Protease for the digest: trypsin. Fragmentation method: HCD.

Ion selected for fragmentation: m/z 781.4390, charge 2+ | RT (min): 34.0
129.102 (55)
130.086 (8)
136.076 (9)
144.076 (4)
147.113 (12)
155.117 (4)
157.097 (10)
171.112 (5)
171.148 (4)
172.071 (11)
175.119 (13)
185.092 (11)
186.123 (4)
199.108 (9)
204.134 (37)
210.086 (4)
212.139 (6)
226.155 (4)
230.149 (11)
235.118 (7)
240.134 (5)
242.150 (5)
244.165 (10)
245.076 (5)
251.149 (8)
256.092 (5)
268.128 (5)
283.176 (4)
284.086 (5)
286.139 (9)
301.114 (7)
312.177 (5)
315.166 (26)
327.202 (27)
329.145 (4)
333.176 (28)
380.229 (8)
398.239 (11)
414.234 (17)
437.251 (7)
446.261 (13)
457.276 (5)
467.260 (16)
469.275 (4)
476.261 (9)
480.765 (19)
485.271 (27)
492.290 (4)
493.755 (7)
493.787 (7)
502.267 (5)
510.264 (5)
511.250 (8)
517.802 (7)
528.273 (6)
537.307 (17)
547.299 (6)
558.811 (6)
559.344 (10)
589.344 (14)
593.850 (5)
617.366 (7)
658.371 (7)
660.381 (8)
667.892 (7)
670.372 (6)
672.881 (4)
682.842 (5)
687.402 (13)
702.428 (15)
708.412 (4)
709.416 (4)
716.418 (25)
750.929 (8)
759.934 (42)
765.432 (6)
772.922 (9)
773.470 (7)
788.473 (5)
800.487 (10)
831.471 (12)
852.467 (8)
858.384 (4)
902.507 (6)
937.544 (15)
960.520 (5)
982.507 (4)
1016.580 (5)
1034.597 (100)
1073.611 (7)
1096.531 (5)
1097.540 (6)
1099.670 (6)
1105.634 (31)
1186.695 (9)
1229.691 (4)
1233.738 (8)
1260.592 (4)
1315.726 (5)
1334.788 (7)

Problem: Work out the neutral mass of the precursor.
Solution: 1560.863 Da. Working: subtract the proton mass 1.00728 from the m/z, then multiply by 2.

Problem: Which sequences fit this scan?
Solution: [+43.0058]-SPTKAPHLQLIEGK
Estimated probability: 0.99

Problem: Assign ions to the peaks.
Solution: 129.10 = y1-H2O, 130.09 = y1-NH3, 147.11 = y1, 171.11 = int PT-CO, 186.12 = y2-H2O, 199.11 = int PT, 204.13 = y2, 210.09 = b2-H2O, 212.14 = int TK-H2O, 230.15 = int TK, 235.12 = int PH, 242.15 = int LQ, 251.15 = int HL, 315.17 = y3-H2O, 327.20 = int PTK, 329.15 = b3, 333.18 = y3, 398.24 = int PTKA, 446.26 = y4, 469.28 = y8++, 476.26 = int PHLQ, 492.29 = int HLQL, 493.76 = b9-NH3++, 502.27 = b9++, 510.26 = b5-H2O, 511.25 = b5-NH3, 517.80 = y9++, 528.27 = b5, 558.81 = b10++, 559.34 = y5, 589.34 = int PHLQL, 617.37 = y11++, 667.89 = y12++, 670.37 = y6-NH3, 687.40 = y6, 702.43 = int PHLQLI, 716.42 = y13++, 772.92 = parent-NH3++, 800.49 = y7, 937.54 = y8, 1016.58 = y9-H2O, 1034.60 = y9, 1105.63 = y10, 1229.69 = b11, 1233.74 = y11

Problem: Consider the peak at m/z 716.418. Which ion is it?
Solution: Identity of m/z 716.418: y13++ - the last 13 residues (PTKAPHLQLIEGK), charge 2+.

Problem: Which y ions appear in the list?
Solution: y1, y2, y3, y4, y5, y6, y7, y8, y9, y10, y11, y12 and y13.

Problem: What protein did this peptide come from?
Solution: Band 4.1-like protein 2 (EPB41L2, O43491), residues 598 to 611.

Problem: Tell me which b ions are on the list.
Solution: b3, b5, b9, b10 and b11.